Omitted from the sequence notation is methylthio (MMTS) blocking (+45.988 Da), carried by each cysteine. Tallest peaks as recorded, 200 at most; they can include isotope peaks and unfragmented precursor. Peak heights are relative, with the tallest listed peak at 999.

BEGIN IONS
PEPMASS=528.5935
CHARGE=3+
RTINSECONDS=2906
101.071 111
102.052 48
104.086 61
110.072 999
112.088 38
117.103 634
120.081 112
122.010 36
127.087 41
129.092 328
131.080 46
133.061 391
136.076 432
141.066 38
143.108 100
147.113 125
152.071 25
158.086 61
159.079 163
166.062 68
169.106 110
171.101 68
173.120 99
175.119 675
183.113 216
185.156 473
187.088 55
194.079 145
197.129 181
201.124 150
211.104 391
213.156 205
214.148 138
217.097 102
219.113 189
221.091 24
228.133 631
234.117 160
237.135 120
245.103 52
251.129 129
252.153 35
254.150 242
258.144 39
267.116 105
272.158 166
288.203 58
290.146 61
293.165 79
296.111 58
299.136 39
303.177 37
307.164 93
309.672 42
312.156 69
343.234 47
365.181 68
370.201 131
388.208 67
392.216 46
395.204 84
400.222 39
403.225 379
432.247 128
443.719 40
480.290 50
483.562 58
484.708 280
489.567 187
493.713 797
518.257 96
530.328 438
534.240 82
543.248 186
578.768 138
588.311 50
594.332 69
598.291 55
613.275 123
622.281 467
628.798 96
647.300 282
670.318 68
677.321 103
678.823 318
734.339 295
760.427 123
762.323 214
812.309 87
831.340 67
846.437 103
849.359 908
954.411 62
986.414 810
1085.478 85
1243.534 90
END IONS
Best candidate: VQISAVHSDEDIDR
How sure: 99%
Not ruled out: none
Mods: none
Molecular formula: C65H106N20O26
Theoretical neutral mass: 1582.7587 Da
Precursor mass error: -0.0 ppm
Explained intensity: 54%
From protein: 2-amino-3-ketobutyrate coenzyme A ligase, mitochondrial (GCAT, A0A8V0YA85)
Location: 390-403
Annotation:
y1 +R: 175.12
y2 +D: 290.15
y3 +I: 403.23
y4 +D: 518.26
y5 +E: 647.30
y6 +D: 762.32
y7 +S: 849.36
y8 +H: 986.41
y8++: 493.71
y9 +V: 1085.48
y9++: 543.25
y10++ +A: 578.77
y11++ +S: 622.28
y12++ +I: 678.82
b2 +VQ: 228.13
y7-H2O: 831.34
y8-H2O++: 484.71
y9-H2O++: 534.24
y11-H2O++: 613.28
y12-NH3++: 670.32
y13-NH3++: 734.34
int. IS-H2O: 183.11
int. IS: 201.12
int. VH: 237.14
int. ISA-H2O: 254.15
int. SAV: 258.14
int. ISA: 272.16
int. SAVH: 395.20
int. QISA: 400.22
imm Q: 101.07
imm H: 110.07
imm R-NH3: 112.09

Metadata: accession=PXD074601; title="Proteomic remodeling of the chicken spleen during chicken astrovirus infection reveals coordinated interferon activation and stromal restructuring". The sample derives from Gallus gallus. The sample: strain: specific-pathogen-free White Leghorn; material: spleen; time: 4 days post-infection. Protease for the digest: trypsin. Spectra were acquired on Q Exactive.